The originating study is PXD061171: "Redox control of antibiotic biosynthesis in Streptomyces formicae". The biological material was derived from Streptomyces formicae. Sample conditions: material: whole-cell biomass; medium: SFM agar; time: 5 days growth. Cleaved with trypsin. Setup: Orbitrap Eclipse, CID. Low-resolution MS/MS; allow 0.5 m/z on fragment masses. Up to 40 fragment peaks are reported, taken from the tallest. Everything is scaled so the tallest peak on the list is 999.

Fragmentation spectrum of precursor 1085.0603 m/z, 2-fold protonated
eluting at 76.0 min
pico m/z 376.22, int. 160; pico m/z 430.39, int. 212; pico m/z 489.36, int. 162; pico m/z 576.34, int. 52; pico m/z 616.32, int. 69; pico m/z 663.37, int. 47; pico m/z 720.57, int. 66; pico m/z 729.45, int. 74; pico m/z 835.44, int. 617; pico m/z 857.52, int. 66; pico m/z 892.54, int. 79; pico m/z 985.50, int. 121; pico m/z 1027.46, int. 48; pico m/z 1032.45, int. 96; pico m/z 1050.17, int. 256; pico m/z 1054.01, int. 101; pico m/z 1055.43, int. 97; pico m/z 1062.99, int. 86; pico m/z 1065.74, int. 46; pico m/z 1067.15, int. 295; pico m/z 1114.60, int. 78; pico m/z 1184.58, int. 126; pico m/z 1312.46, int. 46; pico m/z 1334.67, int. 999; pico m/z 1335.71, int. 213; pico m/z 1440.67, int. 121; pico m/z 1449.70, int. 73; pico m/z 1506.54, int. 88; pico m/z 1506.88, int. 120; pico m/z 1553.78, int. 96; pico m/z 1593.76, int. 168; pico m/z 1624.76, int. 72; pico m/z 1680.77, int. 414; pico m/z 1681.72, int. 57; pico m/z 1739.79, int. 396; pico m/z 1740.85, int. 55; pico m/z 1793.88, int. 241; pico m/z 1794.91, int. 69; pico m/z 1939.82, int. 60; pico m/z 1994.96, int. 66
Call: [TMTpro]-AISSGDGYEQQLADLAAR
How sure: firm
Molecular formula: C86[13C]7H150N24[15N]2O33 | Mass error: +1.2 ppm | Explained intensity: 84% | Backbone bonds with an ion: 15 of 17 | Protein match: Transaldolase (tal, A0ABY3WP37) | Location: 52-69 | Taxon: Streptomyces formicae | Order not shown by the fragments: L15-A17
Peak identities: 376.22 [b1] | 430.39 [y4] | 489.36 [b2] | 576.34 [b3] | 616.32 [y6] | 663.37 [b4] | 720.57 [b5] | 729.45 [y7] | 835.44 [b6] | 857.52 [y8] | 892.54 [b7] | 985.50 [y9] | 1027.46 [a8] | 1055.43 [b8] | 1114.60 [y10] | 1184.58 [b9] | 1312.46 [b10] | 1334.67 [y12] | 1335.71 [y12 iso1] | 1440.67 [b11] | 1449.70 [y13] | 1506.88 [y14] | 1553.78 [b12] | 1593.76 [y15] | 1624.76 [b13] | 1680.77 [y16] | 1681.72 [y16 iso1] | 1739.79 [b14] | 1740.85 [b14 iso1] | 1793.88 [y17] | 1794.91 [y17 iso1] | 1994.96 [b17]